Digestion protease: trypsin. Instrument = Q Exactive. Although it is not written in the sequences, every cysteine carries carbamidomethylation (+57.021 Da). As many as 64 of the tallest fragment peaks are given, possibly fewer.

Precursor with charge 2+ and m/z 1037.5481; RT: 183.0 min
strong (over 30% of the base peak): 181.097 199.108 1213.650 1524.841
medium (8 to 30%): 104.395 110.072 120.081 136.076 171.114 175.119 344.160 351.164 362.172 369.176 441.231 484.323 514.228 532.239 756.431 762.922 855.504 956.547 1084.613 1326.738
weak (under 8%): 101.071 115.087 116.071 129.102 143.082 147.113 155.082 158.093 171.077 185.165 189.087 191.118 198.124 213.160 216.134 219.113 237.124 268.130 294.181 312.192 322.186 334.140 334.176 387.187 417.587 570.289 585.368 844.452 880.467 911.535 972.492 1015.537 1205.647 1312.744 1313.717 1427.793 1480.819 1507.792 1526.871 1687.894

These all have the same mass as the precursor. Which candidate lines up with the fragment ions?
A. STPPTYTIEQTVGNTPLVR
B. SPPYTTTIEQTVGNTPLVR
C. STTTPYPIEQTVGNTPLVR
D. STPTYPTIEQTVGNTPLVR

D. Matched b and y ions by option: 11 for A, 10 for B, 10 for C and 16 for D.

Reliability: 99%
Identified fragments: 101.071 = Q immonium, 136.076 = Y immonium, 158.093 = y1-NH3, 171.077 = b2-H2O, 171.114 = int. TP-CO, 175.119 = y1, 181.097 = int. TP-H2O, 185.165 = int. LV-CO, 189.087 = b2, 199.108 = int. TP, 213.160 = int. LV, 268.130 = b3-H2O, 294.181 = int. PTI-H2O, 312.192 = int. PTI, 344.160 = int. PTY-H2O, 362.172 = int. PTY, 369.176 = b4-H2O, 387.187 = b4, 441.231 = int. PTIE, 484.323 = y4, 532.239 = b5-H2O, 585.368 = y5, 756.431 = y7, 762.922 = y14^2, 844.452 = y15^2, 855.504 = y8, 956.547 = y9, 1084.613 = y10, 1213.650 = y11, 1326.738 = y12, 1427.793 = y13, 1507.792 = y14-NH3, 1524.841 = y14, 1687.894 = y15